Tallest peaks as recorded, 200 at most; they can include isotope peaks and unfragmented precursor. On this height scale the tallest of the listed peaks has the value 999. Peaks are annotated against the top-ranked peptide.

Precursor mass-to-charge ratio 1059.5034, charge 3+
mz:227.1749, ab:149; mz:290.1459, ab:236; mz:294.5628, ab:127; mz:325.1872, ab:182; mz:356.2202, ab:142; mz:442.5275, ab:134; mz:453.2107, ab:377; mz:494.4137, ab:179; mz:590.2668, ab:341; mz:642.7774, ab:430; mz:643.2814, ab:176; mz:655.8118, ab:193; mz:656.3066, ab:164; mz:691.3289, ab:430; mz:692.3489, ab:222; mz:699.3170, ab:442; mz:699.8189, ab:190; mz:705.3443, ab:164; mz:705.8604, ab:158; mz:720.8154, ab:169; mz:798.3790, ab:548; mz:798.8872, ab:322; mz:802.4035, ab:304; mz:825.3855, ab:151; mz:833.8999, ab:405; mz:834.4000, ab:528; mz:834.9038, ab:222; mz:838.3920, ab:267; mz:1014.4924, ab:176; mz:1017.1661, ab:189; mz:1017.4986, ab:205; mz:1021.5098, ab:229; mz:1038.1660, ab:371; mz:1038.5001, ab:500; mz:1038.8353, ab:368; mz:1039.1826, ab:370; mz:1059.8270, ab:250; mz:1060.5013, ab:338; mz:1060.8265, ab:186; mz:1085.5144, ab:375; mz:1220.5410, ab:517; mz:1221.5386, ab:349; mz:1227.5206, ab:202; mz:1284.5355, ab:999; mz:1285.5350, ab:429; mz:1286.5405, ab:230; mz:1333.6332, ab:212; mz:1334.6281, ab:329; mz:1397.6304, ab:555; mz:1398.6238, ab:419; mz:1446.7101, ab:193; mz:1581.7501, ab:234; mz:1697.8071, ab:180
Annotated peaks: 1284.54 (y(10)), 1397.63 (y(11)), 798.38 (b(14)²⁺), 834.40 (b(15)²⁺ 13C), 1220.54 (y(10)-CH4SO), 1038.50 (parent-CH4SO³⁺ 13C), 699.32 (y(11)²⁺), 642.78 (y(10)²⁺), 691.33 (y(5)), 1285.54 (y(10) 13C), 1398.62 (y(11) 13C), 833.90 (b(15)²⁺), 453.21 (y(3)), 1085.51 (b(9)), 1038.17 (parent-CH4SO³⁺), 1039.18 (parent-CH4SO³⁺ 13C3), 1038.84 (parent-CH4SO³⁺ 13C2), 1221.54 (y(10)-CH4SO 13C), 590.27 (y(4)), 1334.63 (y(11)-CH4SO 13C), 798.89 (b(14)²⁺ 13C), 838.39 (y(6)), 290.15 (y(2)), 1581.75 (y(13)), 1286.54 (y(10) 13C2), 1021.51 (b(9)-CH4SO), 834.90 (b(15)²⁺ 13C2), 1333.63 (y(11)-CH4SO), 1227.52 (y(9)), 655.81 (b(11)²⁺), 1446.71 (y(12)-CH4SO), 699.82 (y(11)²⁺ 13C), 325.19 (int PQV), 1014.49 (b(8)), 643.28 (y(10)²⁺ 13C), 656.31 (b(11)²⁺ 13C), 705.34 (b(12)²⁺), 825.39 (b(15)-NH3²⁺), 227.17 (b(2)), 356.22 (b(3))
Sequence: LLEM(ox)NLM(ox)HAPQVADAILGNQM(ox)FTHYDR
Chance of being right: 99%
Molecular formula: C137H214N38O43S3
Calculated mass: 3175.4889 Da
Mass error: -0.2 ppm
Matched intensity: 83%
Backbone bonds with an ion: 16 of 26
Protein: Clathrin heavy chain 1 (CLTC, Q00610)
Protein's organism: Homo sapiens
Precursor neutral mass: 3175.488 Da
Order not fixed by the main ion series: M4-H8, P10-Q11, A13-D14, N19-M21, D26-R27

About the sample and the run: Taxonomy: Homo sapiens. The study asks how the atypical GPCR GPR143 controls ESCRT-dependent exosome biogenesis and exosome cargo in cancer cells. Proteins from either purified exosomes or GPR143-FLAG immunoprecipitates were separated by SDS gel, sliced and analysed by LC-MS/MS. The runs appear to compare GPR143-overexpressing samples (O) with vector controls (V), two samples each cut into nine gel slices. Instrument = Q Exactive.